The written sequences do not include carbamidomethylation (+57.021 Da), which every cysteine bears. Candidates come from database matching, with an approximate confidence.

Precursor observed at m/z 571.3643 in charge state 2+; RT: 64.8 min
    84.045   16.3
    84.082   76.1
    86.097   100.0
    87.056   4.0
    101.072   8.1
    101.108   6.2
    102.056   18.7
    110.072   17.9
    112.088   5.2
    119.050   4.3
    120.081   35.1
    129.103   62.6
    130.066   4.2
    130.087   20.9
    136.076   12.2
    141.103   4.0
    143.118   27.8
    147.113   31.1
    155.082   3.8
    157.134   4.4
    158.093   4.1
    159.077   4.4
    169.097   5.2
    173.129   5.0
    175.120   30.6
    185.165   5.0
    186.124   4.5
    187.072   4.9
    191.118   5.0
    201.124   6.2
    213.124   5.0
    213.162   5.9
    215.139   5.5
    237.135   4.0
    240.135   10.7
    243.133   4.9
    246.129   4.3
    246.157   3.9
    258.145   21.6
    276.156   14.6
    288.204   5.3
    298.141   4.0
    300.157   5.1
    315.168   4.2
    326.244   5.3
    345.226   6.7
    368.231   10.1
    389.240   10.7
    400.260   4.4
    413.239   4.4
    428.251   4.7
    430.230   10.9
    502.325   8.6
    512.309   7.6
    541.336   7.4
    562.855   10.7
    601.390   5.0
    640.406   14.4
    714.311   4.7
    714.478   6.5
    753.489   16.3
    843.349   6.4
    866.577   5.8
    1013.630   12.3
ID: KGEILVIIEK - 0.90
Modified residues: none
Chemical formula: C53H96N12O15
Precursor mass error: +2.0 ppm
Intensity explained: 63%
Precursor neutral mass: 1140.714 Da
Marked peaks:
imm E-H2O: 84.045
imm K-NH3: 84.082
imm L/I: 86.097
a1+: 101.108
imm E: 102.056
y1-H2O+: 129.103
y1-NH3+: 130.087
y1+: 147.113
b2-NH3+: 169.097
b2+: 186.124
y2-H2O+: 258.145
y2+: 276.156
b3-NH3+: 298.141
int. GEI: 300.157
b3+: 315.168
int. ILV: 326.244
y3+: 389.240
a4+: 400.260
int. GEIL: 413.239
b4+: 428.251
y4+: 502.325
b5+: 541.336
precursor-NH3++: 562.855
y5+: 601.390
b6+: 640.406
y6+: 714.478
b7+: 753.489
b8+: 866.577
y9+: 1013.630

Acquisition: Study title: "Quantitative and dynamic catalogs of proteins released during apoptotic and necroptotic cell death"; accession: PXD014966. Species: Homo sapiens. Sample conditions: time: 7 h; method: label-free. Proteolytic enzyme: trypsin. Fragmentation method: HCD.